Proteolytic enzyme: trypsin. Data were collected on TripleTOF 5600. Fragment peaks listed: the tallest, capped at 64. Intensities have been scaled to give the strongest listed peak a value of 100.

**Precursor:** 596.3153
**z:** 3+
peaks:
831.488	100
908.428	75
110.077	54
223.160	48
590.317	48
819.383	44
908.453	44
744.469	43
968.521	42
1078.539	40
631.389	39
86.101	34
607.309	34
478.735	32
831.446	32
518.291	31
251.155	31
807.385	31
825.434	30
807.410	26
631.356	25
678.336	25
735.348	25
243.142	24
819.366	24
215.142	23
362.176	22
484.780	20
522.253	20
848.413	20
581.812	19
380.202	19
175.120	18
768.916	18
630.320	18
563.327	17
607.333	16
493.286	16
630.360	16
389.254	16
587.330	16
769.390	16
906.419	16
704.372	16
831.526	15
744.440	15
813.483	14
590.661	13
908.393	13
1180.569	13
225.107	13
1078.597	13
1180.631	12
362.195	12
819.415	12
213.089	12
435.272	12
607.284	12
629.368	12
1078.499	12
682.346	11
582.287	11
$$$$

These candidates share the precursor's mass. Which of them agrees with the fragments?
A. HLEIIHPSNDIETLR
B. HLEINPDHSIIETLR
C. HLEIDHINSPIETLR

The answer is HLEINPDHSIIETLR, option B.

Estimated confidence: high
Peaks accounted for:
- 175.120: y1
- 389.254: y3
- 518.291: y4
- 631.389: y5
- 744.469: y6
- 831.488: y7
- 484.780: y8^2+
- 1180.631: y10
- 768.916: y13^2+
- 825.434: y14^2+
- 251.155: b2
- 493.286: b4
- 607.309: b5
- 704.372: b6
- 819.415: b7
- 478.735: b8^2+
- 522.253: b9^2+
- 813.483: y7-H2O
- 581.812: y10-H2O^2+
- 362.176: b3-H2O
- 590.317: precursor-H2O^3+